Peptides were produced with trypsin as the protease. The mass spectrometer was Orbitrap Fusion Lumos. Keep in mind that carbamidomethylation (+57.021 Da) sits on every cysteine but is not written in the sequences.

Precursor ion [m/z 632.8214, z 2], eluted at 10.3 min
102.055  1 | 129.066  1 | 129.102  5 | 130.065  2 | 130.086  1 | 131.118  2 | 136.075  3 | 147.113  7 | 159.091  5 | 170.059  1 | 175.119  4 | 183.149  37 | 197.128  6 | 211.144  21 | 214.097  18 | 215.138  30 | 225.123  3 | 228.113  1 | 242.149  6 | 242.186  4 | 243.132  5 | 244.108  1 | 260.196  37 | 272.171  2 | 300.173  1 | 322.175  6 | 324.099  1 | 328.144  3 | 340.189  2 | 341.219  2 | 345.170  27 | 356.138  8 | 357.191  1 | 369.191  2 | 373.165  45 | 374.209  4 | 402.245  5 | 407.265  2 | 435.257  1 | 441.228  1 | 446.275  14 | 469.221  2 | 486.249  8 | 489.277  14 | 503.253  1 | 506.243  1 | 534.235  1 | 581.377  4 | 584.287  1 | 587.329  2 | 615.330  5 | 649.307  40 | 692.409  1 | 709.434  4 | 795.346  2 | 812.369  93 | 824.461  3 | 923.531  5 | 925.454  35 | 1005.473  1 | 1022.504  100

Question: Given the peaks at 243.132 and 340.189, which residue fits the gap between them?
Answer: Observed difference: 97.057. Matching residue: proline (P). Residue mass: 97.053.

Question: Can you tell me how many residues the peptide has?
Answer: 11 residues in total.

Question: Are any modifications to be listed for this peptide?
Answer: No, nothing to report.

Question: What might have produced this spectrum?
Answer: ELPLYCSGGLR
P(correct): 99%

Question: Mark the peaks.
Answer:
175.119: y(1)
402.245: y(4)
489.277: y(5)
649.307: y(6)
812.369: y(7)
925.454: y(8)
1022.504: y(9)
243.132: b(2)
340.189: b(3)
795.346: y(7)-NH3
1005.473: y(9)-NH3
225.123: b(2)-H2O
322.175: b(3)-H2O
435.257: b(4)-H2O
102.055: a(1)
215.138: a(2)
183.149: internal LP-CO
211.144: internal LP
324.099: internal YC
374.209: internal PLY
534.235: internal PLYC
136.075: Y immonium

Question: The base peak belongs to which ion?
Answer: That peak, m/z 1022.504, is y(9): the last 9 residues (PLYCSGGLR), charge 1+.